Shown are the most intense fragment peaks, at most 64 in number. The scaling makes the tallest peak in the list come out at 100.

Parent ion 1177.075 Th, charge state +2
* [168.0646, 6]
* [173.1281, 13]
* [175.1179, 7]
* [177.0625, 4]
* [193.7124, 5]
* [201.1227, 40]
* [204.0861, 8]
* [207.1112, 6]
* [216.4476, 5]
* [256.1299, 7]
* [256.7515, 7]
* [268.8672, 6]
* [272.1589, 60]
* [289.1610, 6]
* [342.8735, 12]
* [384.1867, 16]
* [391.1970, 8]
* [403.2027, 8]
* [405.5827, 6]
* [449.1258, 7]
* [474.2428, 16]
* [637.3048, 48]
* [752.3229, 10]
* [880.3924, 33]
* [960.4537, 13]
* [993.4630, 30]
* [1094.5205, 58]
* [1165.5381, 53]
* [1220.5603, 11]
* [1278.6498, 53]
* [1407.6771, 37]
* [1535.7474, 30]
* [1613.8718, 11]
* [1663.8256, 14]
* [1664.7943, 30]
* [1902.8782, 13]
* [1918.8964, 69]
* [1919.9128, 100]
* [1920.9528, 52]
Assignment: TVAYPSAQQELATLQDYANNR (confident)
Molecular formula: C101H157N29O36 | Theoretical neutral mass: 2352.1346 Da | Share of listed intensity explained: 77% | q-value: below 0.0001 | Neutral mass: 2352.135 Da | Residues whose order the peaks leave open: T1-V2, P5-A7
Peak labels:
175.12,y1+
289.16,y2+
403.20,y3+
474.24,y4+
637.30,y5+
752.32,y6+
880.39,y7+
993.46,y8+
1094.52,y9+
1165.54,y10+
1278.65,y11+
1407.68,y12+
1535.75,y13+
1663.83,y14+
1918.90,y17+
201.12,b2+
272.16,b3+
173.13,a2+
256.13,internal-PSA
384.19,internal-PSAQ
1919.91,y17+ isotope

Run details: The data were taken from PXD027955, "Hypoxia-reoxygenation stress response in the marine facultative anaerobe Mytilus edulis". The sample material stems from Mytilus edulis. Peptides were generated by digestion with trypsin. The instrument used was Q Exactive.